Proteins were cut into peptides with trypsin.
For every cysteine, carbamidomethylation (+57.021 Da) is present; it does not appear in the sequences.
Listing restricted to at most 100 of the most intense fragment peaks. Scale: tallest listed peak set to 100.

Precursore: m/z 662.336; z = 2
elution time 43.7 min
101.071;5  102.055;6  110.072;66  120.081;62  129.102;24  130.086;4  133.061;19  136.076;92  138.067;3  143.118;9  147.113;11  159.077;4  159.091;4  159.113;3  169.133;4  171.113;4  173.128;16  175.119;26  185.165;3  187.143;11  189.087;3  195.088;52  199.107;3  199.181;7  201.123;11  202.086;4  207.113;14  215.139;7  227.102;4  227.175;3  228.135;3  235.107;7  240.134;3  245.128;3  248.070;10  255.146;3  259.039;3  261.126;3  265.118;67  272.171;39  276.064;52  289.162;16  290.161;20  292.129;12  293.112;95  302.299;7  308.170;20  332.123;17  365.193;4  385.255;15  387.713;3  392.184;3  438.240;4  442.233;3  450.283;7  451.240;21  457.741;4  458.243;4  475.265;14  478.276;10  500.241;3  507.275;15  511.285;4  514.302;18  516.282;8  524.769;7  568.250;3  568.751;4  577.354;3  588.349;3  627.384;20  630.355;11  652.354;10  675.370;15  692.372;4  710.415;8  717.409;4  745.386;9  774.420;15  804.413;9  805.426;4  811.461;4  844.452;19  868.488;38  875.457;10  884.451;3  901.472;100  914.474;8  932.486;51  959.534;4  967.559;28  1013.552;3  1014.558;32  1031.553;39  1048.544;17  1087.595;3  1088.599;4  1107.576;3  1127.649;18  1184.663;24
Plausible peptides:
* YEVGTM[+15.9949]IEIPR (0.99)
PTMs: oxidation on M6
Bond coverage: 9 of 10
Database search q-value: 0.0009
Precursor neutral mass: 1322.657 Da
Termini: one end was not made by the enzyme
Peak assignments:
102.06	E immonium
136.08	Y immonium
175.12	y1
255.15	y2-NH3
265.12	a2
272.17	y2
293.11	b2
385.26	y3
387.71	y6^2
392.18	b3
438.24	y7^2
457.74	y8-H2O^2
458.24	y8-H2O^2 isotope
507.28	y9-H2O^2
514.30	y4
516.28	y9^2
627.38	y5
710.42	y6-CH4SO
774.42	y6
868.49	y8-CH4SO
875.46	y7
914.47	y8-H2O
932.49	y8
967.56	y9-CH4SO
1013.55	y9-H2O
1031.55	y9